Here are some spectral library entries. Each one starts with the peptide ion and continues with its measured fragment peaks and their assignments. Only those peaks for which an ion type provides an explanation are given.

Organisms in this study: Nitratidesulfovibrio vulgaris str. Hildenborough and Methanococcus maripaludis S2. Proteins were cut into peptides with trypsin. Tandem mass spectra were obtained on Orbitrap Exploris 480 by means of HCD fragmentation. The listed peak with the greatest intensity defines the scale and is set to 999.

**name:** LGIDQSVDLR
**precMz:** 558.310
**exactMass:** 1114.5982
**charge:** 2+
M/Z, Int., assignment
101.071, 25, Imm-Q
143.118, 131, a2
171.114, 163, b2
175.119, 71, y1
201.124, 29, int. ID-CO
229.119, 60, int. ID
244.094, 57, int. DQ
271.176, 18, y2-NH3
284.198, 37, b3
286.141, 46, int. GID
288.204, 481, y2
350.195, 23, y6-H2O++
399.226, 103, b4
403.231, 109, y3
407.708, 22, y7-H2O++
408.202, 26, y7-NH3++
414.199, 29, int. GIDQ
473.255, 20, y8++
502.301, 97, y4
549.798, 22, p-NH3++
589.332, 393, y5
699.388, 41, y6-H2O
700.364, 114, y6-NH3
717.392, 377, y6
814.411, 30, y7-H2O
815.398, 72, y7-NH3
832.419, 999, y7
945.504, 121, y8
984.513, 19, y9-H2O
985.504, 32, y9-NH3
1002.527, 429, y9
ID confidence: 99%